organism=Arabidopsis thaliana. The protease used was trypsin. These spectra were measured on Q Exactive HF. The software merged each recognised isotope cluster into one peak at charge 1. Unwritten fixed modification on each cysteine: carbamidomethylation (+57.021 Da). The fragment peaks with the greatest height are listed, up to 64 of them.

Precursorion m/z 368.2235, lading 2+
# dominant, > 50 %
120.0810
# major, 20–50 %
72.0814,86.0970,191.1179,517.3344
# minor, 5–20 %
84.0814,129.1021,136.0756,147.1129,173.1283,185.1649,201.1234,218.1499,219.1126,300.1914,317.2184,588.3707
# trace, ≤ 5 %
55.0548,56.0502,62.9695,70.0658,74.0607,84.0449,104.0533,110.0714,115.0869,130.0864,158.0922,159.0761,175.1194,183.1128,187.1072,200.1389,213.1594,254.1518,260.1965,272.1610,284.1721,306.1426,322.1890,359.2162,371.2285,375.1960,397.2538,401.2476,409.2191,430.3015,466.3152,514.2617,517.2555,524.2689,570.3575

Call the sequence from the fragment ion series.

The precursor is at m/z 368.2235, its charge is 2+, and its neutral mass is 734.432 Da.

y ladder as read from the C-terminus, with water plus a proton (19.018) as the base:
y1 147.1129: +128.0951 = K
y2 218.1499: +71.0370 = A
y3 317.2184: +99.0685 = V
y4 430.3015: +113.0831 = L/I
y5 517.3344: +87.0329 = S
y6 588.3707: +71.0363 = A
From the last y ion up to MH+: 147.07 = F

b series, N-terminal residue first, counted from a proton (1.007):
b2 219.1126: +218.1053 = a gap that fits A + F (order open)
b3 306.1426: +87.0300 = S

Result: FASIVAK, 734.433 Da (calculated). Caveat: nothing in these steps tells L from I.

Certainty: 99%
Ions assigned: immonium V (72.0814); immonium K-NH3 (84.0814); immonium L/I (86.0970); immonium F (120.0810); y1-H2O (129.1021); y1-NH3 (130.0864); y1 (147.1129); internal-AS (159.0761); internal-IV-CO (185.1649); a2 (191.1179); y2-H2O (200.1389); y2-NH3 (201.1234); internal-IV (213.1594); y2 (218.1499); b2 (219.1126); internal-ASI-H2O (254.1518); internal-ASI (272.1610); y3-NH3 (300.1914); b3 (306.1426); y3 (317.2184); precursor-H2O(2+) (359.2162); internal-ASIV (371.2285); y4 (430.3015); y5 (517.3344); y6-H2O (570.3575); y6 (588.3707)